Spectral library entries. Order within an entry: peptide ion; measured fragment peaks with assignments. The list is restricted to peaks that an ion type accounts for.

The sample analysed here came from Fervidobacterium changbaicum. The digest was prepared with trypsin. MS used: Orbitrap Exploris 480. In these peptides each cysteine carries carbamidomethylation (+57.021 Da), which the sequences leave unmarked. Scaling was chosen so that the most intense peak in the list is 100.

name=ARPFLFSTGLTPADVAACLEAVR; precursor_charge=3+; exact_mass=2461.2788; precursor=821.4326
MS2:
120.0806; 32 F immonium
141.1021; 14 int(PA-28)
143.1179; 6 int(GL-28)
169.0974; 13 int(PA)
171.1129; 7 int(GL)
175.1189; 18 y1
211.1188; 10 b2-17
215.1396; 5 int(LT)
228.1467; 11 b2
254.1513; 5 int(TGL-18)
270.1458; 4 int(TPA)
272.1599; 8 int(TGL)
284.1241; 51 int(PAD)
345.2234; 13 y3
383.1911; 13 int(PADV)
385.1729; 7 int(TPAD)
452.2476; 4 b8-17(2+)
454.2292; 6 int(PADVA)
472.2709; 9 b4
474.2681; 11 y4
480.2593; 10 b9-18(2+)
585.3541; 13 b5
587.3574; 14 y5
596.3308; 17 b11(2+)
636.3252; 20 y12(2+)
728.8880; 6 b14-18(2+)
729.3859; 7 b14-17(2+)
732.4232; 13 b6
747.3823; 32 y6
818.4174; 56 y7
889.4559; 85 y8
920.4968; 12 b8
977.5190; 46 b9
988.5250; 30 y9
1062.6040; 16 a10
1090.6075; 30 b10
1103.5503; 33 y10
1163.6515; 26 a11
1173.6432; 16 b11-18
1174.6047; 26 y11
1191.6534; 56 b11
1271.6398; 100 y12
1372.6876; 10 y13
1474.7783; 11 b14
Certainty: 99%

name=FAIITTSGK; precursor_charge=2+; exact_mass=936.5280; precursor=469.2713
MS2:
120.0808; 100 F immonium
129.1024; 9 y1-18
130.0862; 4 y1-17
147.1129; 9 y1
186.1244; 2 y2-18
191.1178; 34 a2
204.1337; 7 y2
219.1127; 30 b2
291.1662; 14 y3
332.1970; 4 b3
392.2142; 11 y4
475.2507; 4 y5-18
493.2619; 28 y5
588.3348; 3 y6-18
606.3457; 27 y6
719.4304; 23 y7
790.4659; 11 y8
Certainty: 99%

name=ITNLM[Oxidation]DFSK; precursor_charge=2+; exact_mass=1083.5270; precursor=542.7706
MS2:
120.0806; 100 F immonium
129.1022; 70 y1-18
130.0860; 15 y1-17
147.1128; 23 y1
187.1438; 90 a2
197.1292; 20 b2-18
215.1385; 58 b2
234.1453; 24 y2
311.1722; 12 b3-18
381.2116; 22 y3
496.2391; 27 y4
579.2781; 18 y5-64
643.2725; 31 y5
692.3591; 11 y6-64
756.3607; 28 y6
806.4050; 59 y7-64
870.4016; 61 y7
907.4482; 69 y8-64
971.4485; 61 y8
Certainty: 99%